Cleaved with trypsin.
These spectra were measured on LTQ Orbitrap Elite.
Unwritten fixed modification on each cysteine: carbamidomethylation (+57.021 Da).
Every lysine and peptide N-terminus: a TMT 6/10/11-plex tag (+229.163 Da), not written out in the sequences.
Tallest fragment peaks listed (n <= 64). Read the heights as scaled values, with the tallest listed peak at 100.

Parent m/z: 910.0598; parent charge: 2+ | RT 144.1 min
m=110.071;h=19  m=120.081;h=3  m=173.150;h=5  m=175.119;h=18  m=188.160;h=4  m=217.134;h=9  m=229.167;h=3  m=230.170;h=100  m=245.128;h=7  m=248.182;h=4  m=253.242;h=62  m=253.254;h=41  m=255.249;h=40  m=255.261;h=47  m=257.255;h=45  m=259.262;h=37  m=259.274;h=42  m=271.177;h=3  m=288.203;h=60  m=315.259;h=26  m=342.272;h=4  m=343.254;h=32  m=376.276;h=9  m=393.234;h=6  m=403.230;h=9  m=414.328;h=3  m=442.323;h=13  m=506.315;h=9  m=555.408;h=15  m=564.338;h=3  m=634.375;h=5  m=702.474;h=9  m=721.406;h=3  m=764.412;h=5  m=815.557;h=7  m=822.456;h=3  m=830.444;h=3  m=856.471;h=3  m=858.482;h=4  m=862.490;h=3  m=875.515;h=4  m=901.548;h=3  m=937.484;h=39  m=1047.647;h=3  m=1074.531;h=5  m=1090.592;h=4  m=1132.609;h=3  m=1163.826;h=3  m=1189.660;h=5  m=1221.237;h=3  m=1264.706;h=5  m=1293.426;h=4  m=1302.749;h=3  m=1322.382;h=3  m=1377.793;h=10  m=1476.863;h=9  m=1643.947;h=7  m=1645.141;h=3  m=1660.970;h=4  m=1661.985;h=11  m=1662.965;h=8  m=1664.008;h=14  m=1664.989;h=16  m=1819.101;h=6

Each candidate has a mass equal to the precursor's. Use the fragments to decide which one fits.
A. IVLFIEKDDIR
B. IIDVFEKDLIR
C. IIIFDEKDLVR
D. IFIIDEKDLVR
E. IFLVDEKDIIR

A

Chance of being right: 99%
Assigned peaks: 120.08 [Imm-F]; 175.12 [y1]; 230.17 [intact tag]; 271.18 [y2-NH3]; 288.20 [y2]; 315.26 [a1]; 343.25 [b1]; 403.23 [y3]; 414.33 [a2]; 442.32 [b2]; 555.41 [b3]; 702.47 [b4]; 815.56 [b5]; 858.48 [y5-NH3]; 875.52 [y5]; 901.55 [parent-NH3++]; 1264.71 [y8]; 1377.79 [y9]; 1476.86 [y10]; 1819.10 [parent]